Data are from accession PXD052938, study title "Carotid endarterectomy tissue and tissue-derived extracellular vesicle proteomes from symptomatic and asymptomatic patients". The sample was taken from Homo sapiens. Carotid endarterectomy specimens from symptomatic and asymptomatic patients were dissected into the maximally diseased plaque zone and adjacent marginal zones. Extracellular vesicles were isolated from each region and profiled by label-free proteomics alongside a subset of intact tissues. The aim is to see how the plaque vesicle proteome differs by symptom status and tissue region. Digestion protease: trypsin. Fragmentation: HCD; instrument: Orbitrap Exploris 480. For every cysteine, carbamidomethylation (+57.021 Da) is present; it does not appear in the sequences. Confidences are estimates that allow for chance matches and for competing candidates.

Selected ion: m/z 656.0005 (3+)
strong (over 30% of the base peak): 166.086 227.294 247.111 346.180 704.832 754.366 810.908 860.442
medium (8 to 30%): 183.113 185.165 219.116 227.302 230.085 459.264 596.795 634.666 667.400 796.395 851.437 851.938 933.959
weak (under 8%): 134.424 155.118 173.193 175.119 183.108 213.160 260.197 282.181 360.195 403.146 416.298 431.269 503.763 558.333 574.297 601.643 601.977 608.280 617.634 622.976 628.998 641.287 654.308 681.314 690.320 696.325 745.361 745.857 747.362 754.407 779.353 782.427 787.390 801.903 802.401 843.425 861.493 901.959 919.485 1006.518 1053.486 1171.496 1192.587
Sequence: VM[+15.9949]VIVTDGESHDNHRLK - 0.99
Molecular formula: C82H136N26O28S | Calculated monoisotopic mass: 1964.9738 Da | Share of listed intensity explained: 72% | Bond coverage: 13 of 16 | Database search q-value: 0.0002 | Source protein: Integrin alpha-1 (ITGA1, P56199) | Observed mass: 1964.980 Da | Stretches of unproven order: G8-E9, N13-H14, L16-K17
Annotated peaks: 860.442 -> y15^2, 247.111 -> b2, 810.908 -> y14^2, 754.366 -> y13^2, 704.832 -> y12^2, 346.180 -> b3, 634.666 -> parent-CH4SO^3, 596.795 -> y10^2, 183.113 -> b2-CH4SO, 219.116 -> a2, 851.938 -> y15-H2O^2 iso1, 459.264 -> b4, 933.959 -> y16^2, 185.165 -> int. VI-CO, 667.400 -> y5, 851.437 -> y15-H2O^2, 622.976 -> y16^3, 503.763 -> y8^2, 745.857 -> y13-NH3^2, 213.160 -> int. VI, 1006.518 -> y8, 802.401 -> y14-NH3^2, 745.361 -> y13-H2O^2, 654.308 -> y11^2, 696.325 -> y12-NH3^2, 801.903 -> y14-H2O^2, 360.195 -> int. M[+15.9949]VI, 782.427 -> y6, 901.959 -> y16-CH4SO^2, 919.485 -> y7, 416.298 -> y3, 282.181 -> b3-CH4SO, 260.197 -> y2, 641.287 -> b12-H2O^2, 431.269 -> a4, 1192.587 -> y10, 558.333 -> b5, 403.146 -> int. TDGE